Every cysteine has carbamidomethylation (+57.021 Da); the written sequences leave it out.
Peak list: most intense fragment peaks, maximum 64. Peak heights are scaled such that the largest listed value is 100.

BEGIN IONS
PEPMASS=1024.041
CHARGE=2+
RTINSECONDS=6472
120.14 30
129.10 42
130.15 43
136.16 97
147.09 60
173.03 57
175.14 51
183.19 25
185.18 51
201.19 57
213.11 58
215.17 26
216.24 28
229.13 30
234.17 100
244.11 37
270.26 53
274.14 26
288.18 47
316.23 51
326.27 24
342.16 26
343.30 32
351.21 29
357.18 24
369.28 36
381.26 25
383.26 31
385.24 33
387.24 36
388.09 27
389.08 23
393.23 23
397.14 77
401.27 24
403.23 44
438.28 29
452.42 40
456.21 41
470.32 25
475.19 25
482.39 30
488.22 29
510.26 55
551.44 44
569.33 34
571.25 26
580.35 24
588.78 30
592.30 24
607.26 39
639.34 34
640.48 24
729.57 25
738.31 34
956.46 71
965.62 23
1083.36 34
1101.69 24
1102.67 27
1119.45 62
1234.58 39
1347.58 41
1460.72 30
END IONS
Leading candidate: TVSLSVILDYPVTFSYSR, confident
Modifications: none
Molecular formula: C95H147N21O29
Explained intensity: 31%
Backbone bonds with an ion: 10 of 17
Source protein: Uncharacterized protein (SPN3US_0057, G5DEF0)
Protein positions: 84-101
Protein's organism: Salmonella phage
Observed mass: 2046.067 Da
Order not shown by the fragments: T1-V2, P11-S17
What each peak is:
136.16	imm. Y
956.46	y(8)
1119.45	y(9)
201.19	b(2)
173.03	a(2)
175.14	y(1)
288.18	b(3)
1347.58	y(11)
1234.58	y(10)
569.33	b(6)-H2O
383.26	b(4)-H2O
1460.72	y(12)
120.14	imm. F
488.22	b(5)
470.32	b(5)-H2O
183.19	b(2)-H2O
401.27	b(4)

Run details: Origin (species): Salmonella phage SPN3US. Recorded for this sample: material: cells; medium: M9CA medium with glucose. The protease here was trypsin. Instrument = Orbitrap Fusion Lumos. Fragment m/z values are accurate only to about 0.5.